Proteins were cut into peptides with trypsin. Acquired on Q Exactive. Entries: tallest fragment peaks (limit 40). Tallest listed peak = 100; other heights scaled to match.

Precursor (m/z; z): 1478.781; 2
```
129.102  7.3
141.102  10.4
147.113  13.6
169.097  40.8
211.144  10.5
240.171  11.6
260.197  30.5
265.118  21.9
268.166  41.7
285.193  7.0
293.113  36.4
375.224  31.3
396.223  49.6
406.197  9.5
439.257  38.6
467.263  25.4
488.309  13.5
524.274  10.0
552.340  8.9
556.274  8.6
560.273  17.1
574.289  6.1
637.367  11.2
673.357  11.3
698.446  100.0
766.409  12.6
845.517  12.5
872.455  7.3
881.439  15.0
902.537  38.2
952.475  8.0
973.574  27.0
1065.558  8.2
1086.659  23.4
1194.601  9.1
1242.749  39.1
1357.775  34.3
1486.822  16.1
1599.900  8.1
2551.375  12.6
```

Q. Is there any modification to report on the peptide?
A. Reportable modification: yes; deamidation on N16.

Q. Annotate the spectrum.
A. 147.11: y1 +K; 260.20: y2 +I; 375.22: y3 +D; 488.31: y4 +I; 698.45: y6 +PL; 845.52: y7 +F; 902.54: y8 +G; 973.57: y9 +A; 1086.66: y10 +L; 1242.75: y12 +GV; 1357.78: y13 +N[Deamidated]; 1486.82: y14 +E; 1599.90: y15 +L; 2551.38: y25; 293.11: b2 +EY; 406.20: b3 +I; 574.29: b5 +PA; 673.36: b6 +V; 872.46: b8 +QA; 129.10: y1-H2O; 556.27: b5-H2O; 265.12: a2; 141.10: int(PA-CO); 169.10: int(PA); 211.14: int(IP); 268.17: int(PAV); 396.22: int(PAVQ); 439.26: int(PLID); 467.26: int(PAVQA); 552.34: int(PLIDI)

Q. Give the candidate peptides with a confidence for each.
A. EYIPAVQAGLEDALEN[Deamidated]GVLAGFPLIDIK
Assignment confidence: confident

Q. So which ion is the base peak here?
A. Assignment for m/z 698.446: y6, i.e. the last 6 residues (PLIDIK), charge 1+.

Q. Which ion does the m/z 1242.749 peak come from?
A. m/z 1242.749 is due to y12, that is, the last 12 residues (GVLAGFPLIDIK), charge 1+.

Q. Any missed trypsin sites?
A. Count: 0.